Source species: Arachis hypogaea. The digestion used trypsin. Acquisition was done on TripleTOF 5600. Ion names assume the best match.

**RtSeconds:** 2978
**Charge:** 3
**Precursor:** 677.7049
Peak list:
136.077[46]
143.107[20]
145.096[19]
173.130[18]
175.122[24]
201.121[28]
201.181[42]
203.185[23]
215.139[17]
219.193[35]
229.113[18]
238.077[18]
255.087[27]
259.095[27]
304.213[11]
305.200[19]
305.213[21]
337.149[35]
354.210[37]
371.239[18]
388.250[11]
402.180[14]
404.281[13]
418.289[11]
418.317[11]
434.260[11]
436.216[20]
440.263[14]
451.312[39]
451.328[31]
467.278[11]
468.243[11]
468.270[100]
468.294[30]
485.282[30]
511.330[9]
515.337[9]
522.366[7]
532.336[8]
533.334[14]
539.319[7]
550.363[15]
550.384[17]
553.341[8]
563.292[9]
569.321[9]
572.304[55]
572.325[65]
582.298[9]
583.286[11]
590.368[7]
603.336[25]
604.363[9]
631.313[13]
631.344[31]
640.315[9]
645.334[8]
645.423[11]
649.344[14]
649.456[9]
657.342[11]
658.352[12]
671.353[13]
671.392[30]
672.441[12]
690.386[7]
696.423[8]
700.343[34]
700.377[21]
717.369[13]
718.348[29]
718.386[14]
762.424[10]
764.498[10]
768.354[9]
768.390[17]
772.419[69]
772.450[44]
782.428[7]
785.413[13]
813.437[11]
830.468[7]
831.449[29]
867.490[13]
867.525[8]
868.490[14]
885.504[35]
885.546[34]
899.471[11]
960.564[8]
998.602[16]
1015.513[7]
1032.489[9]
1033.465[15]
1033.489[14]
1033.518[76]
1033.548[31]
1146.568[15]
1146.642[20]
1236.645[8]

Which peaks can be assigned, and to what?
136.08 -> immonium Y | 175.12 -> y1 | 305.21 -> whole tag | 354.21 -> y3-NH3 | 371.24 -> y3 | 434.26 -> y8-H2O++ | 468.27 -> b1 | 485.28 -> y4 | 572.33 -> y5 | 603.34 -> a2 | 631.34 -> b2 | 671.39 -> y6 | 690.39 -> a3 | 772.42 -> y7 | 782.43 -> y14++ | 813.44 -> b4-H2O | 831.45 -> b4 | 867.49 -> y8-H2O | 868.49 -> y8-NH3 | 885.50 -> y8 | 998.60 -> y9 | 1015.51 -> b6-H2O | 1033.52 -> b6

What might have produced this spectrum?
[iTRAQ8plex]-YYSLSDLLTVSNPVR
Match confidence: 99%

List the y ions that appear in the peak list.
y1, y3, y4, y5, y6, y7, y8, y9 and y14.

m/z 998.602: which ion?
The peak at m/z 998.602 is the ion y9, which here means the last 9 residues (LLTVSNPVR), charge 1+.

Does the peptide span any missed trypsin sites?
The peptide contains none.

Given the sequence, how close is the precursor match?
The expected m/z is 677.7070, making the error -3.1 ppm.